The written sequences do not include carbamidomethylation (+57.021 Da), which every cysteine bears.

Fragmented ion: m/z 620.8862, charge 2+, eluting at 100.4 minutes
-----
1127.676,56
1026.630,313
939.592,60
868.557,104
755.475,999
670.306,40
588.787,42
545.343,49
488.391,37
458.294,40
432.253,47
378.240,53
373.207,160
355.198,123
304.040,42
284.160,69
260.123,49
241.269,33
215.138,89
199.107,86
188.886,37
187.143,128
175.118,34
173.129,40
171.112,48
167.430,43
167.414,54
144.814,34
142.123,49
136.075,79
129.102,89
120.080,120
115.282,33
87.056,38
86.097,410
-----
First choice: ITSALPILGLSR
Confidence: very strong, 99%
Chemical formula: C56H101N15O16
Intensity explained: 75%
Cleavages seen: 8 of 11
Neutral mass: 1239.758 Da
Peak identities: y1 +R (175.12) | y4 +GLS (432.25) | y5 +L (545.34) | y7 +PI (755.48) | y7(2+) (378.24) | y8 +L (868.56) | y9 +A (939.59) | y10 +S (1026.63) | y11 +T (1127.68) | b2 +IT (215.14) | b4 +SA (373.21) | b3-18 (284.16) | b4-18 (355.20) | a2 (187.14) | int. LG (171.11) | int. TSA (260.12) | imm L/I (86.10)

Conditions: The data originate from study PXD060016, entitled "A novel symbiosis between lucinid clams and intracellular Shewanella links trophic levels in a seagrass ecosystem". Sample conditions: organism: Loripes orbiculatus with symbionts (Candidatus Thiodiazotropha taylori, Shewanella sp.); material: gill tissue; setting: intertidal seagrass sediment. Proteins were proteolysed with trypsin. The instrument in this experiment was Q Exactive HF; ions were fragmented by HCD.